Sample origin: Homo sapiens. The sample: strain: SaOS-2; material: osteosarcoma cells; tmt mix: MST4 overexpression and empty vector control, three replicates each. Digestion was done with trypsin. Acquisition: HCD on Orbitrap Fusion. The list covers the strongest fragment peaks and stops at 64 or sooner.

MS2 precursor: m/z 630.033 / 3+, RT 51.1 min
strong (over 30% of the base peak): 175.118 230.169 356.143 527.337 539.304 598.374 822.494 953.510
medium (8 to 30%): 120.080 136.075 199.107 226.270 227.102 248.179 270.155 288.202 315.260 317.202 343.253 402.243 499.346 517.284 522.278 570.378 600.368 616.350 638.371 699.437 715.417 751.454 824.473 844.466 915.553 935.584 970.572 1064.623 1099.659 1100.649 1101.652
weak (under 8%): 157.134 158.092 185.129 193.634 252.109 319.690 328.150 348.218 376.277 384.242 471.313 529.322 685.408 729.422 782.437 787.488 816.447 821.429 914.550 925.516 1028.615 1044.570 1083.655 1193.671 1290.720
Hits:
1. [+229.1629]-SPIAPEELALVHNLR | 99%
Modifications: a TMT 6/10/11-plex tag on the N-terminus; Elemental formula: C82[13C]4H143N22[15N]O24; Intensity explained: 66%; Backbone bonds with an ion: 13 of 14; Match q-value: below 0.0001; Protein's organism: Homo sapiens; Observed mass: 1887.077 Da
Peaks accounted for: y1 at 175.12, y2 at 288.20, y3 at 402.24, y4 at 539.30, y4^2 at 270.16, y5 at 638.37, y5^2 at 319.69, y6 at 751.45, y7 at 822.49, y8 at 935.58, y9 at 1064.62, y10 at 1193.67, y11 at 1290.72, b1 at 317.20, b3 at 527.34, b4 at 598.37, b6 at 824.47, b7 at 953.51, y1-NH3 at 158.09, y4-NH3 at 522.28, a3 at 499.35, a4 at 570.38, a7 at 925.52, int(IA-CO) at 157.13, int(IA) at 185.13, int(PE-CO) at 199.11, int(PE) at 227.10, int(HN) at 252.11, int(PEE) at 356.14, tag ion at 230.17